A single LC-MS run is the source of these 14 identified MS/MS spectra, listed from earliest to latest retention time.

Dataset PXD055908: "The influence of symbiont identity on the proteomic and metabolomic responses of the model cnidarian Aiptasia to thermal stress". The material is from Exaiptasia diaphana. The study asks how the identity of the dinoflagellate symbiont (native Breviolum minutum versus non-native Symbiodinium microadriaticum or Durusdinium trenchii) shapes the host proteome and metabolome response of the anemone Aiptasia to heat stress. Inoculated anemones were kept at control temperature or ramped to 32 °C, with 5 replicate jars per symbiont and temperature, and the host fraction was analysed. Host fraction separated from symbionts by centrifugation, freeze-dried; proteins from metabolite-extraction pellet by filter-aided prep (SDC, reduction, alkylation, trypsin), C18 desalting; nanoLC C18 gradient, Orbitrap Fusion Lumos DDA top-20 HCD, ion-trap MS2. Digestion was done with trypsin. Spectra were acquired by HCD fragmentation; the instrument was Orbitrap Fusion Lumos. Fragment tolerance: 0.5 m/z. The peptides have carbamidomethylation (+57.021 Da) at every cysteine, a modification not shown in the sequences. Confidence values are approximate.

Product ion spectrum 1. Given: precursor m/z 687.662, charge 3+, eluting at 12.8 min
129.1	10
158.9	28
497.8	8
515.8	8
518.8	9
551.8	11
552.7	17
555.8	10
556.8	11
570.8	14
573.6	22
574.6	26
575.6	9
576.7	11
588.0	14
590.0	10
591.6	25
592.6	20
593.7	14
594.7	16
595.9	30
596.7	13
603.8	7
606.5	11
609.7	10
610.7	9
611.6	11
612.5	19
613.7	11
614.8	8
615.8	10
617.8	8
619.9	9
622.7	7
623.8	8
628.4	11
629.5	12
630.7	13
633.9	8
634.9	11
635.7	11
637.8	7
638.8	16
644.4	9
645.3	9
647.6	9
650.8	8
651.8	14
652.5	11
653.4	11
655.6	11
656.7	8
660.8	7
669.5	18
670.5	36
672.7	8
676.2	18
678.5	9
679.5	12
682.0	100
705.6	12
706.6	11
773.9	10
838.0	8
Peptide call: EEQKEDKPQEEAKEESK (prob. 0.90)
Modifications: none
Calculated monoisotopic mass: 2059.9546 Da
Precursor neutral mass: 2059.964 Da
Labelled peaks:
682.0	precursor-18^3
651.8	y11^2
588.0	y10^2
556.8	b9^2
773.9	y13^2
129.1	y1-18
644.4	b5
838.0	y14^2

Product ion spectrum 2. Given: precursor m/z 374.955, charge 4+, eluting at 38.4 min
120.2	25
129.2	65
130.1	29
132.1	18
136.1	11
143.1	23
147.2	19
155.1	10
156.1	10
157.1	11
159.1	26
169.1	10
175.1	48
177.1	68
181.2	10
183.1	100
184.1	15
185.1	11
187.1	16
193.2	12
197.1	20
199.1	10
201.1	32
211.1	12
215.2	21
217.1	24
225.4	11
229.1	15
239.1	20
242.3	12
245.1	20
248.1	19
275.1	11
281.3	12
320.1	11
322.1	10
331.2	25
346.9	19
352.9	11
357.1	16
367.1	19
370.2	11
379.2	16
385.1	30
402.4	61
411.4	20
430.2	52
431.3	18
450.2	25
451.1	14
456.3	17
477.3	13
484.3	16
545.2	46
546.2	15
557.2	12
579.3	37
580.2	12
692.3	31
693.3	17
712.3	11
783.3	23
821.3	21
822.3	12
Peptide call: EVDELKADLVHTK (prob. 0.99)
Modifications: none
Calculated monoisotopic mass: 1495.7882 Da
Precursor neutral mass: 1495.791 Da
Labelled peaks:
129.2	y1-18
201.1	a2
385.1	y3
783.3	y7
248.1	y2
147.2	y1
456.3	y8^2
484.3	y4
229.1	b2
211.1	b2-18
712.3	y6

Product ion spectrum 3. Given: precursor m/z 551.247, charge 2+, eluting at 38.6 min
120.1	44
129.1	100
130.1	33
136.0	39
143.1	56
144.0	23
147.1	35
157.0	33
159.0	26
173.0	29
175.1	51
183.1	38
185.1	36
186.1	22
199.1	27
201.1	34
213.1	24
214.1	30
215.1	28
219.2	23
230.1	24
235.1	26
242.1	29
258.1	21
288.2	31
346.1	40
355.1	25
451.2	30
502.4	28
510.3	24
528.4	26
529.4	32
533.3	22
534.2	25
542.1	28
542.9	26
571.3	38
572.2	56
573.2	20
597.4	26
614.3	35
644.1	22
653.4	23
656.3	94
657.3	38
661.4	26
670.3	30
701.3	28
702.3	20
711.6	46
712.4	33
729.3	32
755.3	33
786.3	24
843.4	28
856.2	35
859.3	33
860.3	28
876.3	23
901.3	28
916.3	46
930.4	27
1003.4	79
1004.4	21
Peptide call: EADGDYYLR (prob. 0.99)
Modifications: none
Calculated monoisotopic mass: 1100.4775 Da
Precursor neutral mass: 1100.479 Da
Labelled peaks:
175.1	y1
136.0	Imm-Y
183.1	b2-18
614.3	y4
201.1	b2
157.0	y1-18
729.3	y5
288.2	y2 or a3
451.2	y3
173.0	a2
542.1	precursor-18^2
901.3	y7
597.4	y4-17
355.1	b4-18
786.3	y6

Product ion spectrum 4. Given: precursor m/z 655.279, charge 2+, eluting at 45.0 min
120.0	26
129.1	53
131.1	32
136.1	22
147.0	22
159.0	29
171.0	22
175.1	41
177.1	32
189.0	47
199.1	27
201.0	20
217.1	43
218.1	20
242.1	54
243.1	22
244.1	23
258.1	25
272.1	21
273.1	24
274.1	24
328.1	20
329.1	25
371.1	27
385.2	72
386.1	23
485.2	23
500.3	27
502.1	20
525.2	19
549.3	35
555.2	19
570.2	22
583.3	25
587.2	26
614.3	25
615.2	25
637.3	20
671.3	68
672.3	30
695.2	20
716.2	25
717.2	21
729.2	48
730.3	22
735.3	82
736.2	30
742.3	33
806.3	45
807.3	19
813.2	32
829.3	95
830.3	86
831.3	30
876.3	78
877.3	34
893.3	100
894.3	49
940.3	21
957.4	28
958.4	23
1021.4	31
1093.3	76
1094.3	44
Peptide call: SEGCFNDDPLR (prob. 0.99)
Modifications: only the fixed ones
Calculated monoisotopic mass: 1308.5405 Da
Precursor neutral mass: 1308.543 Da
Labelled peaks:
876.3	y7
1093.3	y9
385.2	y3
729.2	y6
189.0	a2
1094.3	y9 isotope
217.1	b2
175.1	y1
877.3	y7 isotope
500.3	y4
120.0	Imm-F
615.2	y5
386.1	y3 isotope
730.3	y6 isotope
695.2	b6

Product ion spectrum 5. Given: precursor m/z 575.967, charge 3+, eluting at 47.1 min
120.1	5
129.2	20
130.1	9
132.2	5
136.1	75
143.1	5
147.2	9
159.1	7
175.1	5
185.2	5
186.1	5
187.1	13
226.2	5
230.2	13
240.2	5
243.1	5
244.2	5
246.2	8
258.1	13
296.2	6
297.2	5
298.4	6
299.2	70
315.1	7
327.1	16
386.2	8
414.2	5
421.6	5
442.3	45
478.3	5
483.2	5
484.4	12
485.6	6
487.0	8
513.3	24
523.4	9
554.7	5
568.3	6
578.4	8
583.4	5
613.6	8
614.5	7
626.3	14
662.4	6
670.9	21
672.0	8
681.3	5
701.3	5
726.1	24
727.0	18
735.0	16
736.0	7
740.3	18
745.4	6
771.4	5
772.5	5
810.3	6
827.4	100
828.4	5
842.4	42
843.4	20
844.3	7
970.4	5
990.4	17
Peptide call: AWQNAGQKPGVEVWR (prob. 0.99)
Modifications: none
Calculated monoisotopic mass: 1724.8747 Da
Precursor neutral mass: 1724.879 Da
Labelled peaks:
442.3	y3-18
842.4	y7
726.1	y13-18^2
670.9	y12^2
843.4	y7 isotope
735.0	y13^2
230.2	a2
258.1	b2
578.4	y10^2
386.2	b3
159.1	Imm-W
745.4	y6
240.2	b2-18
175.1	y1
970.4	y8

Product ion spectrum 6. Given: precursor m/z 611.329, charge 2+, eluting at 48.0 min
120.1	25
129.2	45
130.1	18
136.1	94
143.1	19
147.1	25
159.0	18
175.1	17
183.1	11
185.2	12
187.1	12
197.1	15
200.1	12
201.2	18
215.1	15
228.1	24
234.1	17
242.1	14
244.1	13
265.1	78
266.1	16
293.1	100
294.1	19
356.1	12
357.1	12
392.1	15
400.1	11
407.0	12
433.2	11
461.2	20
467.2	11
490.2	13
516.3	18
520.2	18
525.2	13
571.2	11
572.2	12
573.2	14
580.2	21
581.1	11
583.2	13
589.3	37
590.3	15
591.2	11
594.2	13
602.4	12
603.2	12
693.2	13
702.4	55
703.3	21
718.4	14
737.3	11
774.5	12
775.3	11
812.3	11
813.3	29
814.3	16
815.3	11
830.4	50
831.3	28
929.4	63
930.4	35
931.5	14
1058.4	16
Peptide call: YEVQIQNLSK (prob. 0.99)
Modifications: none
Calculated monoisotopic mass: 1220.6401 Da
Precursor neutral mass: 1220.643 Da
Labelled peaks:
293.1	b2
265.1	a2
929.4	y8
702.4	y6
830.4	y7
129.2	y1-18
589.3	y5
930.4	y8 isotope
831.3	y7 isotope
147.1	y1
703.3	y6 isotope
461.2	y4
520.2	b4
234.1	y2
1058.4	y9 or b9-17
392.1	b3
590.3	y5 isotope
602.4	precursor-18^2

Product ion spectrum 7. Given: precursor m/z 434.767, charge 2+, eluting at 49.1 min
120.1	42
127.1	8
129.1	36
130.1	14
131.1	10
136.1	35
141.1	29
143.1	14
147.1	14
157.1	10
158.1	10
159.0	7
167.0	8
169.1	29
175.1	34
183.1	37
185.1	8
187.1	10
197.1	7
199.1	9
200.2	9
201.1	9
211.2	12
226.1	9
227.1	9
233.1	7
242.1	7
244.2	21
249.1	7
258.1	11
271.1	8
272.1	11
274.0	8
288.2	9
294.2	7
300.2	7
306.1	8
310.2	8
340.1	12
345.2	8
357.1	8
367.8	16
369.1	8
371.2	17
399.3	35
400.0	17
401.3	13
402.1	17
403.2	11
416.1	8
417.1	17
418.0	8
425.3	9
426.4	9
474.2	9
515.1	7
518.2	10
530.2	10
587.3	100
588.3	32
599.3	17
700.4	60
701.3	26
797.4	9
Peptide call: APIGELLR (prob. 0.99)
Modifications: none
Calculated monoisotopic mass: 867.5178 Da
Precursor neutral mass: 867.519 Da
Labelled peaks:
587.3	y5
700.4	y6
399.3	y7^2
175.1	y1
588.3	y5 isotope
169.1	b2
141.1	a2
701.3	y6 isotope
401.3	y3
157.1	y1-18
530.2	y4
797.4	y7
288.2	y2
271.1	y2-17
294.2	y5^2

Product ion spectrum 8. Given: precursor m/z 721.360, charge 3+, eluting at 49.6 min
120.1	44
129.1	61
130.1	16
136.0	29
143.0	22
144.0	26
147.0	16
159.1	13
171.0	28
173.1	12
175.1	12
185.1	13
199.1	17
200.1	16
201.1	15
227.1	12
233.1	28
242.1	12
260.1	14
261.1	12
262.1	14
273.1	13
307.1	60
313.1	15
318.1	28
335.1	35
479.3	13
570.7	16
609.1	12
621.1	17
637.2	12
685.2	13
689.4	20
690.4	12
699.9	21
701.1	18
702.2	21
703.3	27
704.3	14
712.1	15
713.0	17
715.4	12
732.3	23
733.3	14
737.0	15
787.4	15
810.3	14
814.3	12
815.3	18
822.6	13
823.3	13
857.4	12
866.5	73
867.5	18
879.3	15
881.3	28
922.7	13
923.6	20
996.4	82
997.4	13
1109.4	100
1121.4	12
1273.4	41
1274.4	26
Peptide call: VAFISATAKPENDDEDAQLK (prob. 0.99)
Modifications: none
Calculated monoisotopic mass: 2161.0539 Da
Precursor neutral mass: 2161.058 Da
Labelled peaks:
996.4	y18^2
866.5	y16^2
129.1	y1-18
120.1	Imm-F
1273.4	y11
171.0	b2
318.1	b3
703.3	y6
1274.4	y11 isotope
143.0	a2
147.0	y1
787.4	y14^2
737.0	y13^2
260.1	y2
704.3	y6 isotope
823.3	y15^2
685.2	y6-18
637.2	y11^2
715.4	precursor-18^3
242.1	y2-18

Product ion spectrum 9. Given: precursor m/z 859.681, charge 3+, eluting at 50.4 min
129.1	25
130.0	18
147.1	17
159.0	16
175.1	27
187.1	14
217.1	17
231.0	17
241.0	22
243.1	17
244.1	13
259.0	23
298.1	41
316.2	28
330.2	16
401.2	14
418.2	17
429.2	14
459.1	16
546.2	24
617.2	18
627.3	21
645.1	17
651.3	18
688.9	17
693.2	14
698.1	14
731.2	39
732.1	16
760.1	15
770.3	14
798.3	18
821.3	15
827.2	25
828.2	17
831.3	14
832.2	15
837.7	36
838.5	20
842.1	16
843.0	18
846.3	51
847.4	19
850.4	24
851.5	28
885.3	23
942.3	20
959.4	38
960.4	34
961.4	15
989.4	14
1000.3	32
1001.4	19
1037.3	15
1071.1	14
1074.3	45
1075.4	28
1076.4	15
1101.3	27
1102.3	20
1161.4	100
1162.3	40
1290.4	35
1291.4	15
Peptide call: EEEKEAEDEEEETDSFDM[Oxidation]EIK (prob. 0.90)
Modifications: oxidation on M18
Calculated monoisotopic mass: 2576.0119 Da
Precursor neutral mass: 2576.021 Da
Labelled peaks:
837.7	b14-18^2
1000.3	y8
1101.3	y9
129.1	y1-18
259.0	b2
885.3	y7
241.0	b2-18
942.3	b8-18
1102.3	y9 isotope
1001.4	y8 isotope
651.3	y5
798.3	y6
617.2	a5
243.1	y2-17
147.1	y1
645.1	b5
231.0	a2
698.1	b6-18

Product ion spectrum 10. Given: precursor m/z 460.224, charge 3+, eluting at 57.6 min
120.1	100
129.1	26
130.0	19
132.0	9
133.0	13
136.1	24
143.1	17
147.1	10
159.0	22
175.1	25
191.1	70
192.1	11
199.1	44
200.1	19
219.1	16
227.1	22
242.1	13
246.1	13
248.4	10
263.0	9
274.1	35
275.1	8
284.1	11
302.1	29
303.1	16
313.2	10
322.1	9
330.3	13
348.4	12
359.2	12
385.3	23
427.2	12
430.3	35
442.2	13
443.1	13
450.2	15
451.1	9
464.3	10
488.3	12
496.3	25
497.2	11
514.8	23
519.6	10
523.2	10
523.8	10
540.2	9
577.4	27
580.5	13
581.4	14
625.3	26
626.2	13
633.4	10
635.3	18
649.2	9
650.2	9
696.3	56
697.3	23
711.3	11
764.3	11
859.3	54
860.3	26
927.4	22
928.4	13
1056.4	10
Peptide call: AFDWYAEHIAR (prob. 0.99)
Modifications: none
Calculated monoisotopic mass: 1377.6466 Da
Precursor neutral mass: 1377.650 Da
Labelled peaks:
120.1	Imm-F
191.1	a2
696.3	y6
859.3	y7
430.3	y7^2
860.3	y7 isotope
625.3	y5
175.1	y1
496.3	y4
136.1	Imm-Y
697.3	y6 isotope
159.0	Imm-W
219.1	b2
626.2	y5 isotope
246.1	y2
442.2	b7^2
359.2	y3
497.2	y4 isotope
523.2	y8^2
313.2	y5^2

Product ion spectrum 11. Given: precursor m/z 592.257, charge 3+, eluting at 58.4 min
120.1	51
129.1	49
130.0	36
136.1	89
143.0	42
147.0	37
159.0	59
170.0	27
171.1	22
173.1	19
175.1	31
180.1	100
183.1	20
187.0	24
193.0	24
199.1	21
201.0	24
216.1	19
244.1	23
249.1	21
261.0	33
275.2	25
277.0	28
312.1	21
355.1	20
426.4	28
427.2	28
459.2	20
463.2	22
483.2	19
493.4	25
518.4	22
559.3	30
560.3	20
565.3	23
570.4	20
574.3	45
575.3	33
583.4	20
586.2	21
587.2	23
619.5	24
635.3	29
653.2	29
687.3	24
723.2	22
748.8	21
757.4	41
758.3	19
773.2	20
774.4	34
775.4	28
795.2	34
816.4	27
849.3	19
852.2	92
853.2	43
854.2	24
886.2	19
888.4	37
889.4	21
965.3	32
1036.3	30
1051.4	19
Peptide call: WEM[Oxidation]LYAIGCCYHR (prob. 0.99)
Modifications: oxidation on M3
Calculated monoisotopic mass: 1773.7426 Da
Precursor neutral mass: 1773.749 Da
Labelled peaks:
852.2	y6
136.1	Imm-Y
159.0	Imm-W
853.2	y6 isotope
795.2	y5
965.3	y7
175.1	y1
1036.3	y8
635.3	y4
463.2	b3
723.2	b11-18^2
586.2	precursor-18^3
312.1	y2
483.2	y7^2

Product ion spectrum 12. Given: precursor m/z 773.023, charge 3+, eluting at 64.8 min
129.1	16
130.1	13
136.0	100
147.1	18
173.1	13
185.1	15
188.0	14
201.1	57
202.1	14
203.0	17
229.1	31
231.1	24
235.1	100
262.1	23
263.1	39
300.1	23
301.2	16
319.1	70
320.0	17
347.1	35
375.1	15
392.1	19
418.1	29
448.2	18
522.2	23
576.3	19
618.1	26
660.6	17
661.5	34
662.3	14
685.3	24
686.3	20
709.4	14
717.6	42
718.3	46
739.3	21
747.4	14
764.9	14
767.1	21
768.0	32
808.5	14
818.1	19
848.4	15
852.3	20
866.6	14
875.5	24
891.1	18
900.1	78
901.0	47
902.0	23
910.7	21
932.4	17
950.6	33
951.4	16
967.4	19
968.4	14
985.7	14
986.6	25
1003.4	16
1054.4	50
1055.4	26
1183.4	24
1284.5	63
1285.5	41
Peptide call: CWATPSSDSGDKEQFVFIDK (prob. 0.90)
Modifications: only the fixed ones
Calculated monoisotopic mass: 2316.0369 Da
Precursor neutral mass: 2316.047 Da
Labelled peaks:
900.1	y16^2
319.1	a2
347.1	b2
950.6	y17^2
418.1	b3
685.3	b6-18
522.2	y4
262.1	y2
767.1	precursor-18^3
147.1	y1
129.1	y1-18
375.1	y3

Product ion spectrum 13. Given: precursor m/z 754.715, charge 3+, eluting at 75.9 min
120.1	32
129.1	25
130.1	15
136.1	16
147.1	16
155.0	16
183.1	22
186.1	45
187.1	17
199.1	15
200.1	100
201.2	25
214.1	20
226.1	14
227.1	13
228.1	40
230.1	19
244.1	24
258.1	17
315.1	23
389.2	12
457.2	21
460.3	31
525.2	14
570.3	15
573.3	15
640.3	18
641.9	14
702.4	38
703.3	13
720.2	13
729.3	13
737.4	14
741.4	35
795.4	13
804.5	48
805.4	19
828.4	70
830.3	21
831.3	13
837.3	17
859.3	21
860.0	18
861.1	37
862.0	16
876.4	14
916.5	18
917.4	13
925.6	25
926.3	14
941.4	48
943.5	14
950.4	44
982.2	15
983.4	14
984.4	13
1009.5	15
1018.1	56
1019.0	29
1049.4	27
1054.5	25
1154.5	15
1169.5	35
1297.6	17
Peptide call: NLGQELGFTDDELQEIANKK (prob. 0.99)
Modifications: none
Calculated monoisotopic mass: 2261.1176 Da
Precursor neutral mass: 2261.123 Da
Labelled peaks:
200.1	a2
1018.1	y18^2
804.5	y14^2
228.1	b2
702.4	y6
861.1	y15^2
120.1	Imm-F
460.3	y4
925.6	y16^2 or y8-18
1054.5	y9-18
830.3	y7
859.3	b8
258.1	y2-17
147.1	y1
573.3	y5
943.5	y8
525.2	b5-17
703.3	y6 isotope
831.3	y7 isotope
389.2	y3

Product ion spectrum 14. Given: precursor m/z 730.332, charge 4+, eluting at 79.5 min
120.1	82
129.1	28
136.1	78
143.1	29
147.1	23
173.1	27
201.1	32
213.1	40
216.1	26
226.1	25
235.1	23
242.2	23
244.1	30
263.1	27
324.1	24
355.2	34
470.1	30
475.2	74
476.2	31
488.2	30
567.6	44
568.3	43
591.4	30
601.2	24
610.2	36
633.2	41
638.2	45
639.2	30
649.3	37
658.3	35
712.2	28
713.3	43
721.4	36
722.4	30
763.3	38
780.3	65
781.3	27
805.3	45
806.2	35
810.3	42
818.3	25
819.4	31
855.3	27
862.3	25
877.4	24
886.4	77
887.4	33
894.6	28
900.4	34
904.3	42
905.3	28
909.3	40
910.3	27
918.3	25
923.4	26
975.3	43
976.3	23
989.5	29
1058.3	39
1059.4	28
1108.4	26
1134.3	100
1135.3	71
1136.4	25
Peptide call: FDYIHEVATAPDFDYPQEFYDHAK (prob. 0.99)
Modifications: none
Calculated monoisotopic mass: 2917.2871 Da
Precursor neutral mass: 2917.299 Da
Labelled peaks:
1134.3	y9
120.1	Imm-F
136.1	Imm-Y
886.4	y14^2
1135.3	y9 isotope
780.3	y6 or y12^2
805.3	b6
975.3	b8
904.3	b7
633.2	y5
909.3	y7
649.3	y10^2
355.2	y3
591.4	y14^3
488.2	b8^2
470.1	y4
905.3	b7 isotope
263.1	b2
910.3	y7 isotope
877.4	y14-18^2
235.1	a2
976.3	b8 isotope
147.1	y1